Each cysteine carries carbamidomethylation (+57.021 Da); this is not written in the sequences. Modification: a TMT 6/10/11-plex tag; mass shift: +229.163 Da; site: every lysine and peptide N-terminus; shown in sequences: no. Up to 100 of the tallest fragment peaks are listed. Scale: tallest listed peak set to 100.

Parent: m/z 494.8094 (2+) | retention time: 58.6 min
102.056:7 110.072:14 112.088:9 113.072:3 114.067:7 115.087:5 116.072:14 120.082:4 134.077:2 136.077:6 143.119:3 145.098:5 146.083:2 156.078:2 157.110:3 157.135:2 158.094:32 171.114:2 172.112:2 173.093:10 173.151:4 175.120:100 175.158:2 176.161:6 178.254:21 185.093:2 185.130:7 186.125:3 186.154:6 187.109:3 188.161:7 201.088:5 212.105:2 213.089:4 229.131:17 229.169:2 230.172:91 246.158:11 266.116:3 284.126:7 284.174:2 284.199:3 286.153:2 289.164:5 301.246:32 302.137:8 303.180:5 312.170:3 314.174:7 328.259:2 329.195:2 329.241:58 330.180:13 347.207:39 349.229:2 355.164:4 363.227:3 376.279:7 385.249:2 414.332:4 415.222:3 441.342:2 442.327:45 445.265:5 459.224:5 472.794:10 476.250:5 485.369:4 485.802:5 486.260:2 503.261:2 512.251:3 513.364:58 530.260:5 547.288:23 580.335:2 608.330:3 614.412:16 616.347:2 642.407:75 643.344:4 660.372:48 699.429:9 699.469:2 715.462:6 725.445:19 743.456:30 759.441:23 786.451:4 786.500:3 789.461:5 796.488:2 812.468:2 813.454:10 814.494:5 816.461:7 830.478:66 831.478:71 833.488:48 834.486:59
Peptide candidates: {"VIAETAR": 0.98}
Modifications: only the fixed ones | Monoisotopic mass: 987.5916 Da | Precursor error: +12.8 ppm | Intensity explained: 62% | Backbone bonds with an ion: 6 of 6 | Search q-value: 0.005 | Measured neutral mass: 987.604 Da | Residues whose order the peaks leave open: none
Peaks accounted for: 102.056 [E immonium] | 112.088 [R-17 immonium] | 145.098 [internal-TA-28] | 157.110 [y1-18] | 157.135 [internal-IA-28] | 158.094 [y1-17] | 173.093 [internal-TA] | 175.120 [y1] | 185.130 [internal-IA] | 201.088 [internal-AE] | 229.131 [y2-17] | 230.172 [intact tag] | 246.158 [y2] | 284.126 [internal-AET-18] | 301.246 [a1] | 302.137 [internal-AET] | 314.174 [internal-IAE] | 329.195 [y3-18] | 329.241 [b1] | 330.180 [y3-17] | 347.207 [y3] | 414.332 [a2] | 415.222 [internal-IAET] | 442.327 [b2] | 459.224 [y4-17] | 476.250 [y4] | 485.369 [a3] | 485.802 [prec-18(2+)] | 513.364 [b3] | 530.260 [y5-17] | 547.288 [y5] | 614.412 [a4] | 642.407 [b4] | 643.344 [y6-17] | 660.372 [y6] | 715.462 [a5] | 725.445 [b5-18] | 743.456 [b5] | 786.500 [a6] | 796.488 [b6-18] | 814.494 [b6]

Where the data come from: Organism(s): Desulfitobacterium hafniense DCB-2. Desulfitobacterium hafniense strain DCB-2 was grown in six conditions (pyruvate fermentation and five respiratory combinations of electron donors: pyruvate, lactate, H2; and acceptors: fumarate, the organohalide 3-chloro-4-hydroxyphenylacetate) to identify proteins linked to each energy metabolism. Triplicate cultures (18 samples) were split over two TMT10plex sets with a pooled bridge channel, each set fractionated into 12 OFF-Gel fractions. Recorded for this sample: strain: DCB-2; material: cells; extract: OFF-Gel peptide fraction; fraction: 04. Protein digestion was performed with trypsin. MS instrument: Orbitrap Fusion Lumos | fragmentation: HCD.